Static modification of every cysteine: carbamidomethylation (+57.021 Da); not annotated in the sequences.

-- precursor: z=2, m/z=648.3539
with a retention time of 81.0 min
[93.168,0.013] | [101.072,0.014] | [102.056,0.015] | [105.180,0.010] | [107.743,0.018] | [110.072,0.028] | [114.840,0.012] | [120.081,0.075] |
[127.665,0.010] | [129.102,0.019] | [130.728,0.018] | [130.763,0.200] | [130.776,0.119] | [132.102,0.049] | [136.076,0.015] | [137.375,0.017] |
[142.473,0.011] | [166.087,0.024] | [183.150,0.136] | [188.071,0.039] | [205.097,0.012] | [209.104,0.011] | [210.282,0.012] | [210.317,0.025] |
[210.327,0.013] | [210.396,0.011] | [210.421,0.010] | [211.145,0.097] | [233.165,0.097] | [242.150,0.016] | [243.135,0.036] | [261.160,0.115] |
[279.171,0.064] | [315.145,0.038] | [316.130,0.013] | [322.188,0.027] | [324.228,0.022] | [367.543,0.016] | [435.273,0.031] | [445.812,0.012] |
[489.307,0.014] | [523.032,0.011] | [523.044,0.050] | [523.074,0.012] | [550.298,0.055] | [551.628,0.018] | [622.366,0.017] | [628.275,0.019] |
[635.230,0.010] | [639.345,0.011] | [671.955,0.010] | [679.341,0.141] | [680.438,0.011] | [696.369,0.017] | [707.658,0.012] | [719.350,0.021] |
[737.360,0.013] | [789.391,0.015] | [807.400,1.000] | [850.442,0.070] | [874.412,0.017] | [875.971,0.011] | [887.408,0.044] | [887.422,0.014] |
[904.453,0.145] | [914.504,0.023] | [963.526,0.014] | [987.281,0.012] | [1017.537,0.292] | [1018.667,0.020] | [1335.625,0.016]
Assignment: HAIIDEQPLIF - 0.99
Formula: C61H94N14O17
Calculated monoisotopic mass: 1294.6921 Da
Intensity explained: 64%
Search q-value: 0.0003
Protein: LIM and senescent cell antigen-like-containing domain protein 1 (LIMS1, P48059)
Residues: 139-149
Explained peaks:
ion	m/z
b7	807.400
b9	1017.537
b8	904.453
b6	679.341
internal PL-CO	183.150
y2-H2O	261.160
internal PL	211.145
imm(F)	120.081
y2	279.171
b5	550.298
b4	435.273
imm(H)	110.072
b3	322.188
y1	166.087
internal PLI	324.228
imm(E)	102.056
b7-H2O	789.391
b8-NH3	887.422
y4	489.307
imm(Q)	101.072
b2	209.104
precursor-H2O++	639.345

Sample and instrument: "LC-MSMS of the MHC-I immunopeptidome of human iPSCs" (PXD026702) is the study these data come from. The sample derives from Homo sapiens. Prep note: protease digestion skipped. What were the spectra measured on? Q Exactive HF.